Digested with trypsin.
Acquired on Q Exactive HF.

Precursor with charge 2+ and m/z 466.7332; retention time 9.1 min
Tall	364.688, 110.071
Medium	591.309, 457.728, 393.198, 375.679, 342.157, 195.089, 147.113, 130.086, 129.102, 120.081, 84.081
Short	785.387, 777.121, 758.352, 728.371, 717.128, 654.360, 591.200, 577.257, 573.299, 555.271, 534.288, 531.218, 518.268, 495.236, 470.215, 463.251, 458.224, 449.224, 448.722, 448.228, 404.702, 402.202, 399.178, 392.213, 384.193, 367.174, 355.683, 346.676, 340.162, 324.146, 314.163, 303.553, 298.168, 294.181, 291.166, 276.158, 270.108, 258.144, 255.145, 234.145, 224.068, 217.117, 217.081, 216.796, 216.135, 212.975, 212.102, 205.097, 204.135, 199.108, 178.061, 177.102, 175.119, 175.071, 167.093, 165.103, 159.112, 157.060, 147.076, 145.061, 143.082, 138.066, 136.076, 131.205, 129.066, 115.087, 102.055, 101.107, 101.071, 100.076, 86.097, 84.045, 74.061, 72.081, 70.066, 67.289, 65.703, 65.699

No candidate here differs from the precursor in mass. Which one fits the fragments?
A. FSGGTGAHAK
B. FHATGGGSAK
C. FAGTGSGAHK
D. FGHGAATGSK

D

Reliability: 99%
Peak assignments:
  74.061 imm. T
  84.081 imm. K-NH3
  101.071 GA-CO internal
  101.107 imm. K
  110.071 imm. H
  115.087 AA-CO internal
  120.081 imm. F
  129.066 GA internal
  129.102 y1-H2O
  130.086 y1-NH3
  143.082 AA internal
  145.061 GS internal
  147.113 y1
  167.093 GH-CO internal
  177.102 a2
  195.089 GH internal
  205.097 b2
  216.135 y2-H2O
  217.117 y2-NH3
  234.145 y2
  291.166 y3
  314.163 a3
  324.146 b3-H2O
  342.157 b3
  355.683 y8-H2O++
  364.688 y8++
  384.193 y9-H2O++
  392.213 y4
  393.198 y9++
  399.178 b4
  457.728 prec-H2O++
  458.224 prec-NH3++
  463.251 y5
  470.215 b5
  534.288 y6
  573.299 y7-H2O
  591.309 y7
  728.371 y8
  785.387 y9